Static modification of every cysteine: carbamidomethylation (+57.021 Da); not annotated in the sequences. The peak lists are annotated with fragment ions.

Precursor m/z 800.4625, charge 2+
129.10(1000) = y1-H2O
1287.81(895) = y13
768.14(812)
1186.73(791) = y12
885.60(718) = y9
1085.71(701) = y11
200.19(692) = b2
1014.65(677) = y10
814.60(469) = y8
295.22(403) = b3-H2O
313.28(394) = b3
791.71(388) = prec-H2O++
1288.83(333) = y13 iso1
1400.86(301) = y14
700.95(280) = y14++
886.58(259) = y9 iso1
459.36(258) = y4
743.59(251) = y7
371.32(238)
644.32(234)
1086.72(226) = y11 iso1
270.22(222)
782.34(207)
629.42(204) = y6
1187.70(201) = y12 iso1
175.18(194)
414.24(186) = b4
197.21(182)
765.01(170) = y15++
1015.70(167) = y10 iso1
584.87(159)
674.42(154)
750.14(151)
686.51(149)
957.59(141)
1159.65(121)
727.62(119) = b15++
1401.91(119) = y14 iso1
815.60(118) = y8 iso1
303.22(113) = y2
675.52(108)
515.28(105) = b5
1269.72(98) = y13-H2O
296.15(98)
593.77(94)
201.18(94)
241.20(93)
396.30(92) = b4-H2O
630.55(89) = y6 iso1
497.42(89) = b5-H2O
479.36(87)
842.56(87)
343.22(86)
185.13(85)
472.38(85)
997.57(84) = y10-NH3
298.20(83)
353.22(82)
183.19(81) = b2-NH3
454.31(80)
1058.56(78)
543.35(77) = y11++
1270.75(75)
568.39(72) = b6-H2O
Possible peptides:
1. AKLTTAEAANGIGVRK (confident, 99%)
Theoretical neutral mass: 1598.9104 Da; Explained intensity: 72%; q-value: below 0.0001; Source protein: Uncharacterized protein MSMEG_6518/MSMEI_6344 (MSMEG_6518, A0R6E3); Position in protein: 85-100; Precursor neutral mass: 1598.910 Da

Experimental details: Source species: Mycolicibacterium smegmatis. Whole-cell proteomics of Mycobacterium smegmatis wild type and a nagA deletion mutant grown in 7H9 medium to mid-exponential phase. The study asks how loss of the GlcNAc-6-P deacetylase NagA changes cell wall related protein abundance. Sample details: material: whole cells; medium: Middlebrook 7H9; time: mid-exponential phase (OD600 0.8); genotype: wild type. The digesting enzyme was trypsin. The peptides were measured on Orbitrap Fusion. Fragment m/z values are accurate only to about 0.5.